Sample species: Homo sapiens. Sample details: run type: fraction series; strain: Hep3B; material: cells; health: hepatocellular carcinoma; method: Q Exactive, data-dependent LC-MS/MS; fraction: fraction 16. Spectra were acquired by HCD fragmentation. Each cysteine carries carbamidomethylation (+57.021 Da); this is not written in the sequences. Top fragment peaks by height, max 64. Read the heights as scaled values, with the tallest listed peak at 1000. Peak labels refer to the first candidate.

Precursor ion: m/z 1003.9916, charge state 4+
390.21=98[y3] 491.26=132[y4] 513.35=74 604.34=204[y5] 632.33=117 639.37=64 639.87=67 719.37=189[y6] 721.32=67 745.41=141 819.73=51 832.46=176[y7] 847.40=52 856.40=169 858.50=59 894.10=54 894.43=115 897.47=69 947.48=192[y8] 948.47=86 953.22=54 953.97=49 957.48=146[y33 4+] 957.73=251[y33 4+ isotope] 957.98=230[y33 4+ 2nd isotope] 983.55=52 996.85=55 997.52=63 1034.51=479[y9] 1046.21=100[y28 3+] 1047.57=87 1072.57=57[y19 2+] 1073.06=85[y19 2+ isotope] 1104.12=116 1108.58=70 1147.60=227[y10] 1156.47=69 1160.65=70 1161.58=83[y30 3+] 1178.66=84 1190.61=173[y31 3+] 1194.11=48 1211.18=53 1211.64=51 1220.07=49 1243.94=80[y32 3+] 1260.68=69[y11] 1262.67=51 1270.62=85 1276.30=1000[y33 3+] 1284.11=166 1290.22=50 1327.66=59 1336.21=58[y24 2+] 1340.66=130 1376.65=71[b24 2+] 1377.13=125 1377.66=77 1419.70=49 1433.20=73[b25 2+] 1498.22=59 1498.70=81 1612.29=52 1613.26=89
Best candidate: GQPCSCWPRPDSVVLEWRPGSTAQILSDLDLTSQR via the M+1 peak, 0.90
Mods: only the fixed ones | Formula: C172H271N51O56S2 | Calculated mass: 4010.9367 Da | Intensity explained: 56% | Cleavages seen: 16 of 34 | Organism: Homo sapiens | Observed mass: 4011.937 Da (M+1 peak) | Order not shown by the fragments: G1-Q2, C6-W7, P8-D11, S12-E16, W17-Q24, S33-R35